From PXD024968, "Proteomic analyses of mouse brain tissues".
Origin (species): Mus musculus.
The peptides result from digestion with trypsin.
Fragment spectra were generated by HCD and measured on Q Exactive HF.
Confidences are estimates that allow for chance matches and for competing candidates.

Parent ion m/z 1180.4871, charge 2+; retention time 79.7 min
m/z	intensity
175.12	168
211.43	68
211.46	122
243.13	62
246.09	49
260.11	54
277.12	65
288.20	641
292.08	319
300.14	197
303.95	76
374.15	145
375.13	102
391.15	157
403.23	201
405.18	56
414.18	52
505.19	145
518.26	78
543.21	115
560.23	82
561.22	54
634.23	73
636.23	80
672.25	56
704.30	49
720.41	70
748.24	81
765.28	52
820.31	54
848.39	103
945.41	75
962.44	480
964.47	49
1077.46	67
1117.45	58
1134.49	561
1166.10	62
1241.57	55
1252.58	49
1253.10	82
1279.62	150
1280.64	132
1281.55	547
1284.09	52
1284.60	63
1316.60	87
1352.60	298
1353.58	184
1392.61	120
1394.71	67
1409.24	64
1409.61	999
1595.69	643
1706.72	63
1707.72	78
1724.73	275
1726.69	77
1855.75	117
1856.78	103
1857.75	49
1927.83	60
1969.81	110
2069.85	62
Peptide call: MC(+57.02)VNMEWGAFGDNGC(+57.02)LDDLR (prob. 99%)
Monoisotopic mass: 2358.9490 Da
Explained intensity: 71%
Bond coverage: 16 of 19
Protein match: Hexokinase-2 (Hk2, O08528)
Taxon: Mus musculus
Neutral mass: 2358.960 Da
Assignments: 1409.61 = y13, 1595.69 = y14, 288.20 = y2, 1134.49 = y10, 1281.55 = y11, 962.44 = y8, 292.08 = b2, 1352.60 = y12, 1724.73 = y15, 403.23 = y3, 175.12 = y1, 391.15 = b3, 374.15 = internal-C(+57.02)VN, 505.19 = b4, 1855.75 = y16, 1969.81 = y17, 848.39 = y7, 375.13 = internal-NME, 748.24 = b6-17, 636.23 = b5, 518.26 = y4, 1707.72 = y15-17, 945.41 = y8-17, 1077.46 = y9, 1706.72 = y15-18, 1117.45 = y10-17, 260.11 = internal-C(+57.02)V, 765.28 = b6, 246.09 = internal-NM